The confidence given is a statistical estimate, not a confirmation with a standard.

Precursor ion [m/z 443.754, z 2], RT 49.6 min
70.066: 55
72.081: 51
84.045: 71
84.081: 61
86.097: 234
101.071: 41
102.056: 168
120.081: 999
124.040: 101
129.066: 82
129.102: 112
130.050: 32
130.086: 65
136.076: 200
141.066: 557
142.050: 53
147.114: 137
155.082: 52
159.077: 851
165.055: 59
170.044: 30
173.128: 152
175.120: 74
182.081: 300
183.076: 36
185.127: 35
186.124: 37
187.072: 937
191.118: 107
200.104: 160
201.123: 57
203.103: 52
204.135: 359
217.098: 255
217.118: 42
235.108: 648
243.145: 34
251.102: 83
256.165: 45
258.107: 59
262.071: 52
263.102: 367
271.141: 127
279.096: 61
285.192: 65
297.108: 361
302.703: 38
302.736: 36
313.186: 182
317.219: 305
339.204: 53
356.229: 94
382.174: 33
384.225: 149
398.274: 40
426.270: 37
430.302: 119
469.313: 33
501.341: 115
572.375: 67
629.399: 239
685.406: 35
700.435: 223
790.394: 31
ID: GEAGAALLGK
Probability: 0.99
Lower-ranked matches: none close
Cleavages seen: 8 of 9
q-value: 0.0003
Neutral mass: 885.493 Da
Order not fixed by the main ion series: G1-E2
Fragment assignments:
y1 +K	147.11
y2 +G	204.14
y3 +L	317.22
y4 +L	430.30
y5 +A	501.34
y6 +A	572.38
y7 +G	629.40
y8 +A	700.44
b2 +GE	187.07
b3 +A	258.11
y1-H2O	129.10
y1-NH3	130.09
y2-H2O	186.12
a2	159.08
internal AGA	200.10
internal AAL	256.17
internal AGAA	271.14
internal GAAL	313.19
imm E-H2O	84.05
imm K-NH3	84.08
imm L/I	86.10
imm E	102.06

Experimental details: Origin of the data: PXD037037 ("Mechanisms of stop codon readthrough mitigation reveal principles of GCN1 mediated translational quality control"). The study covers Caenorhabditis elegans and Homo sapiens. Peptides were generated by digestion with trypsin. Instrument and fragmentation method: Q Exactive HF, HCD.